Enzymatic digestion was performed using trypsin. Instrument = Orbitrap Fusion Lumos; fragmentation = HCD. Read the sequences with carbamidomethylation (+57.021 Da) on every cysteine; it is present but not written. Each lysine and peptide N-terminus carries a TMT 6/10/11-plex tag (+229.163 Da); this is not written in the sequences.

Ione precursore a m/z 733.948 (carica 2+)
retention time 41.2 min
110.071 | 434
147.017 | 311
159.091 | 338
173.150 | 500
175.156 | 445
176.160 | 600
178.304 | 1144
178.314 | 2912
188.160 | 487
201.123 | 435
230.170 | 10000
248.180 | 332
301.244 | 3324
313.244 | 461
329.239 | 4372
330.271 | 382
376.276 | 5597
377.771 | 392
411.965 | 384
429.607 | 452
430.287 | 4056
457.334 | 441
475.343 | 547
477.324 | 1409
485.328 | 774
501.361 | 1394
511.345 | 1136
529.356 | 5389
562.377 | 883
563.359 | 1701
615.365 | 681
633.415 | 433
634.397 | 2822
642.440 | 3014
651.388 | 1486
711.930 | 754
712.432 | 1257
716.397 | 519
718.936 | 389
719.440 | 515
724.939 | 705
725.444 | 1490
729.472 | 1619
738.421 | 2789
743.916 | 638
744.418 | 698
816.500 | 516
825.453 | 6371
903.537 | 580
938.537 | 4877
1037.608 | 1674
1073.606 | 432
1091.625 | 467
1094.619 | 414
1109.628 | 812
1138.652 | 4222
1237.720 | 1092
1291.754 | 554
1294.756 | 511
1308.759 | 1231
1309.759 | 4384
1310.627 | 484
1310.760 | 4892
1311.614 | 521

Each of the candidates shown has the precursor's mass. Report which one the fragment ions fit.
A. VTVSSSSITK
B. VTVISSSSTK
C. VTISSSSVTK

B, peptide VTVISSSSTK. b and y ion matches: 9 for A, 16 for B and 7 for C.

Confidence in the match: 0.99
Identified fragments: 201.123 -> int. TV, 230.170 -> intact tag, 301.244 -> a1, 329.239 -> b1, 376.276 -> y1, 430.287 -> b2, 477.324 -> y2, 501.361 -> a3, 511.345 -> b3-H2O, 529.356 -> b3, 642.440 -> b4, 651.388 -> y4, 724.939 -> parent-H2O++, 729.472 -> b5, 738.421 -> y5, 816.500 -> b6, 825.453 -> y6, 903.537 -> b7, 938.537 -> y7, 1037.608 -> y8, 1073.606 -> b9-H2O, 1091.625 -> b9, 1138.652 -> y9